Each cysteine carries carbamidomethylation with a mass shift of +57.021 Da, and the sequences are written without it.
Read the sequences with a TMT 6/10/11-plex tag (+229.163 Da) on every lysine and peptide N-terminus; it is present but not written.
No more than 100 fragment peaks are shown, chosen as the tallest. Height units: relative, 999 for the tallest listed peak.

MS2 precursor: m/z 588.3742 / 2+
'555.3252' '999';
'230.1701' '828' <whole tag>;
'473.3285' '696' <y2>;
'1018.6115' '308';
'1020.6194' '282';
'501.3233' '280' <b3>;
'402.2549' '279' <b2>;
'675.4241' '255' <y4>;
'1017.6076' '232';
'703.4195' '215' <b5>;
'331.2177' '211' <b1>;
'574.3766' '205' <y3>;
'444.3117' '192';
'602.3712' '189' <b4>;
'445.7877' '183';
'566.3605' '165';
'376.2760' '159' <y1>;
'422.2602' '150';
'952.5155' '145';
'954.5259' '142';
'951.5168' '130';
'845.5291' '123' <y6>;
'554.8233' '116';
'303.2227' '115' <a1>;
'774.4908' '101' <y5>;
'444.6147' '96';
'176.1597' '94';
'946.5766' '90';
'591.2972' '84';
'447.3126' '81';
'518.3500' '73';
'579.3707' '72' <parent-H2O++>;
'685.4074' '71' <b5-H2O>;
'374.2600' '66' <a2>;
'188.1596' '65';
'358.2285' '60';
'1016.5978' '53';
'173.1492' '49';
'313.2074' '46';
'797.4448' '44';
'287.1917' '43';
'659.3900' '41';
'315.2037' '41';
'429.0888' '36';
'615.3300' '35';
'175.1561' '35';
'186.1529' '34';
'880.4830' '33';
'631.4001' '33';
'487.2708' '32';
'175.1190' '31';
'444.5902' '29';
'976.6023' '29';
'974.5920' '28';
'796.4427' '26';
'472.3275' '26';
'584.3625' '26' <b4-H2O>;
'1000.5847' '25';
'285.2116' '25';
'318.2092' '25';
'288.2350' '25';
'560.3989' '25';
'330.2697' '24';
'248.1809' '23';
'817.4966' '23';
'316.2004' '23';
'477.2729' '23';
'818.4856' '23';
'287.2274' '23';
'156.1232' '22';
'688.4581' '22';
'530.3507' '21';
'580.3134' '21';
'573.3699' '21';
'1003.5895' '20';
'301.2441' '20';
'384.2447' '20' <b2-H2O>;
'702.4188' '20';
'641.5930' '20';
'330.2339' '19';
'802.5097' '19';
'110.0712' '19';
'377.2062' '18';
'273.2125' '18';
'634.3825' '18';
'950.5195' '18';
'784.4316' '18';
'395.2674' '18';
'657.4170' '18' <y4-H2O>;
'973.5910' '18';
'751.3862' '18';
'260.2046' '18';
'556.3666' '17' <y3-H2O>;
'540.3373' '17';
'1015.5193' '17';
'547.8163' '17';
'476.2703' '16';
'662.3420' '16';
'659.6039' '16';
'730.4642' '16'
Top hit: TAVTTPK
Certainty: 99%
Mods: only the fixed ones; Chemical formula: C47[13C]8H96N10[15N]2O15; Monoisotopic mass: 1174.7327 Da; Matched intensity: 43%; Cleavages seen: 6 of 6; Precursor neutral mass: 1174.734 Da; Residues the ladder does not order: none

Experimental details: In terms of species, the sample is from Rattus norvegicus. Sample details: strain: INS-1E; material: cell lysate; medium: Krebs-Ringer bicarbonate HEPES buffer; multiplexed conditions: high glucose 16.7 mM and low glucose 2.5 mM at 5, 30 and 60 min. The proteins underwent trypsin digestion. The measurements were made on LTQ Orbitrap Elite.